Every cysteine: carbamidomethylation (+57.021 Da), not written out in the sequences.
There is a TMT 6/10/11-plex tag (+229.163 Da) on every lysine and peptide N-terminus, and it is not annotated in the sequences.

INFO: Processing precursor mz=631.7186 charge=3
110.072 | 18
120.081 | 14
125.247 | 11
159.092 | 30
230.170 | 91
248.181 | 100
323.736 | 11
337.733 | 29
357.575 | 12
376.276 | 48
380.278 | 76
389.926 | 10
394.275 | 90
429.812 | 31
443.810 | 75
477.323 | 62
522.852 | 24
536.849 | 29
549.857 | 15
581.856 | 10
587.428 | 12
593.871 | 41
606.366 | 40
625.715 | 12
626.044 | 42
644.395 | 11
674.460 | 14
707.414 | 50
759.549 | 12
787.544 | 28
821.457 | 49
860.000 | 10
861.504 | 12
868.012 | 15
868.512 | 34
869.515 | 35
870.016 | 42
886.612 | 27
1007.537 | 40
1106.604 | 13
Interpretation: KSIVWNTETK - 0.99
Theoretical neutral mass: 1892.1340 Da
Intensity explained: 64%
Cleavages seen: 9 of 9
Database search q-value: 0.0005
Protein match: Mannan-binding lectin (MBL, G0XNX6)
Measured neutral mass: 1892.134 Da
Explained peaks: {"159.09": "imm W", "230.17": "tag ion", "337.73": "b(2)++", "376.28": "y(1)", "394.28": "b(3)++", "443.81": "b(4)++", "477.32": "y(2)", "536.85": "b(5)++", "587.43": "b(1)", "593.87": "b(6)++", "606.37": "y(3)", "625.72": "parent-H2O+++", "626.04": "parent-NH3+++", "644.40": "b(7)++", "674.46": "b(2)", "707.41": "y(4)", "759.55": "a(3)", "787.54": "b(3)", "821.46": "y(5)", "886.61": "b(4)", "1007.54": "y(6)", "1106.60": "y(7)"}

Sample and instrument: Species of origin: Gadus morhua. Sample conditions: material: liver. The digest was prepared with trypsin. MS instrument: Q Exactive | fragmentation: HCD.